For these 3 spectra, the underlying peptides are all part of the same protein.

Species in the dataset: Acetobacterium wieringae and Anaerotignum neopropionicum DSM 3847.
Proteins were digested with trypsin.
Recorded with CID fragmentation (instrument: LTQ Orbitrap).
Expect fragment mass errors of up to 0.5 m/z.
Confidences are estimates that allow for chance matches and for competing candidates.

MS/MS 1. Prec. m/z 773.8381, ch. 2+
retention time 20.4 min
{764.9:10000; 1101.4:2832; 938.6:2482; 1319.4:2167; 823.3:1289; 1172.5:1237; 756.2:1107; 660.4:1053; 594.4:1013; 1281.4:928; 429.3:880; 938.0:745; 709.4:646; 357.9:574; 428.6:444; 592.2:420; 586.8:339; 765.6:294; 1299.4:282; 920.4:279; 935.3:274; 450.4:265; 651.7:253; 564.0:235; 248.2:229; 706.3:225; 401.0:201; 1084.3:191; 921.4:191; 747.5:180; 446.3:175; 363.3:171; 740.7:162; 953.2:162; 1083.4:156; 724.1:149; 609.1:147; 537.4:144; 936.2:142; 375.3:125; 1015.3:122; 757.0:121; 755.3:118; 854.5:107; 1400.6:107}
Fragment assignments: {"248.2": "y2", "450.4": "y4", "594.4": "y6", "709.4": "y7", "823.3": "y8", "938.6": "y9", "1101.4": "y10", "1172.5": "y11", "586.8": "y11++", "1319.4": "y12", "660.4": "y12++", "1299.4": "b12", "920.4": "y9-H2O", "429.3": "b4-NH3", "592.2": "b5-NH3", "706.3": "b6-H2O", "935.3": "b8-H2O", "1281.4": "b12-H2O", "764.9": "parent-H2O++", "936.2": "b8-H2O isotope"}
Call: QVFAYDNDGSSDTK [99%]

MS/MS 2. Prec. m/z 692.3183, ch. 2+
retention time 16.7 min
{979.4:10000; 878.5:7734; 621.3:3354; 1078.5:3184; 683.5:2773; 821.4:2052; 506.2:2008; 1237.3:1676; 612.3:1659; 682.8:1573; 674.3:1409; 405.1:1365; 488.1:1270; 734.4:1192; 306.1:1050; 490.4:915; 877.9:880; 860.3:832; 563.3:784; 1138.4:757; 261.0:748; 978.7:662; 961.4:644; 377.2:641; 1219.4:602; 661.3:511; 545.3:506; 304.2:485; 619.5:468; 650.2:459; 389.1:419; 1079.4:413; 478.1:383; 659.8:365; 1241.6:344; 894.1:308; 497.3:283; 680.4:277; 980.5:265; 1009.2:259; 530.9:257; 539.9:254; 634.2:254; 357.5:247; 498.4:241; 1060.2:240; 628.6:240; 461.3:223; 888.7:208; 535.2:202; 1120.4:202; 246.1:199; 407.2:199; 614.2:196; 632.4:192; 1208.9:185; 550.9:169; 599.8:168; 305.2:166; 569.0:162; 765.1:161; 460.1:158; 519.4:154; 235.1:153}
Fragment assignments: {"246.1": "y2", "734.4": "y6", "821.4": "y7", "878.5": "y8", "979.4": "y9", "1078.5": "y10", "539.9": "y10++", "1241.6": "y11", "621.3": "y11++", "306.1": "b3", "405.1": "b4", "506.2": "b5", "563.3": "b6", "650.2": "b7", "1009.2": "b10", "1138.4": "b11", "1237.3": "b12", "860.3": "y8-H2O", "961.4": "y9-H2O", "612.3": "y11-H2O++", "488.1": "b5-H2O", "545.3": "b6-H2O", "1120.4": "b11-H2O", "1219.4": "b12-H2O", "377.2": "a4", "478.1": "a5", "535.2": "a6", "490.4": "y4 or y9++", "683.5": "parent-H2O++", "980.5": "y9 isotope", "1079.4": "y10 isotope"}
Call: AAYVTGSDEDEVK [99%]

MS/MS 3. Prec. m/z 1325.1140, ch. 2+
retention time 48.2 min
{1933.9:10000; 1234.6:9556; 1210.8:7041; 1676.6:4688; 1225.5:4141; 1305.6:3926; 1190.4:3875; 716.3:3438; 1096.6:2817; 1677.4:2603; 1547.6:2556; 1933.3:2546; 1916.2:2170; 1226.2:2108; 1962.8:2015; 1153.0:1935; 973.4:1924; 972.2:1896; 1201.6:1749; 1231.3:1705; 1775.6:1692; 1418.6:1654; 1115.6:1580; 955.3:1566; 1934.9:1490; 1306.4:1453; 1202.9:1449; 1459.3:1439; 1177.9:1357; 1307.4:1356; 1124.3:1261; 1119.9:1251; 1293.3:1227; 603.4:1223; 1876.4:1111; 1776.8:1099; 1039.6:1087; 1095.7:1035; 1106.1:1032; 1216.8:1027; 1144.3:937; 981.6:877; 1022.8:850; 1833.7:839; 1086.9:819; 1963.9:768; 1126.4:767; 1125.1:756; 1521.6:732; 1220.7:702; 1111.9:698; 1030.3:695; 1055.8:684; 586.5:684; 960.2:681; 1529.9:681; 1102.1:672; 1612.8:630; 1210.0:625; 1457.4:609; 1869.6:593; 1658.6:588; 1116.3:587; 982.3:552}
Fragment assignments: {"972.2": "y8", "1190.4": "y10", "1305.6": "y11", "1418.6": "y12", "1547.6": "y13", "1676.6": "y14", "1775.6": "y15", "1933.9": "y17", "1210.8": "y21++", "603.4": "b5", "716.3": "b6", "973.4": "b9", "1231.3": "b11", "1833.7": "b16", "1962.8": "b17", "1039.6": "b18++", "1234.6": "b22++", "1658.6": "y14-H2O", "1201.6": "y21-H2O++", "955.3": "b9-H2O or y8-NH3", "1153.0": "b21++ or y20-H2O++", "1306.4": "y11 isotope", "1677.4": "y14 isotope", "1934.9": "y17 isotope", "1963.9": "b17 isotope"}
Call: NDPYLIGTVEELDAM[Oxidation]REDLGGYY [99%]

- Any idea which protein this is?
  Endo-1,4-beta-xylanase A (xynA1_1, A0A136WID8, Anaerotignum neopropionicum).